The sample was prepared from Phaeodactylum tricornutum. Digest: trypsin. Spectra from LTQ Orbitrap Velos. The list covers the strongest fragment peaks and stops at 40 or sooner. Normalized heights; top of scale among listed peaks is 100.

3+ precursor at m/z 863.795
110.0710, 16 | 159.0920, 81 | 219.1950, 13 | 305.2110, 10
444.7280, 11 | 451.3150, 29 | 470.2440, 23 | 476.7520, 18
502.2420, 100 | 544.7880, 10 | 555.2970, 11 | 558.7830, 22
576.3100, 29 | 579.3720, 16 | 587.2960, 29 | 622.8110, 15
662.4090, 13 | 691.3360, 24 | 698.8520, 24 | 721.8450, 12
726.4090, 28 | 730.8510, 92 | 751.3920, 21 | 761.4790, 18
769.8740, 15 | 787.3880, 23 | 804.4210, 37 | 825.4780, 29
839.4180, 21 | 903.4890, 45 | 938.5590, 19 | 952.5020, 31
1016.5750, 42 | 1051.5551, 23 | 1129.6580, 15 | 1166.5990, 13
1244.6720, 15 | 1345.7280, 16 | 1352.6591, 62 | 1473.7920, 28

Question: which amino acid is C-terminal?
That is arginine (R).

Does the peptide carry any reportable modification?
Yes, an iTRAQ 8-plex tag on the N-terminus and oxidation on M1.

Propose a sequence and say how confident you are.
[iTRAQ8plex]-M[Oxidation]DALHDIGATDILVLDISNSR
Probability correct: 99%

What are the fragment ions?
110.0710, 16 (immonium H) | 159.0920, 81 (unknown) | 219.1950, 13 (unknown) | 305.2110, 10 (intact tag)
444.7280, 11 (b5++) | 451.3150, 29 (unknown) | 470.2440, 23 (unknown) | 476.7520, 18 (unknown)
502.2420, 100 (b6++) | 544.7880, 10 (unknown) | 555.2970, 11 (unknown) | 558.7830, 22 (b7++)
576.3100, 29 (y5) | 579.3720, 16 (unknown) | 587.2960, 29 (b8++) | 622.8110, 15 (b9++)
662.4090, 13 (unknown) | 691.3360, 24 (y6) | 698.8520, 24 (unknown) | 721.8450, 12 (b11-H2O++)
726.4090, 28 (unknown) | 730.8510, 92 (b11++) | 751.3920, 21 (b4) | 761.4790, 18 (unknown)
769.8740, 15 (unknown) | 787.3880, 23 (b12++) | 804.4210, 37 (y7) | 825.4780, 29 (unknown)
839.4180, 21 (unknown) | 903.4890, 45 (y8) | 938.5590, 19 (unknown) | 952.5020, 31 (unknown)
1016.5750, 42 (y9) | 1051.5551, 23 (unknown) | 1129.6580, 15 (y10) | 1166.5990, 13 (unknown)
1244.6720, 15 (y11) | 1345.7280, 16 (y12) | 1352.6591, 62 (unknown) | 1473.7920, 28 (y14)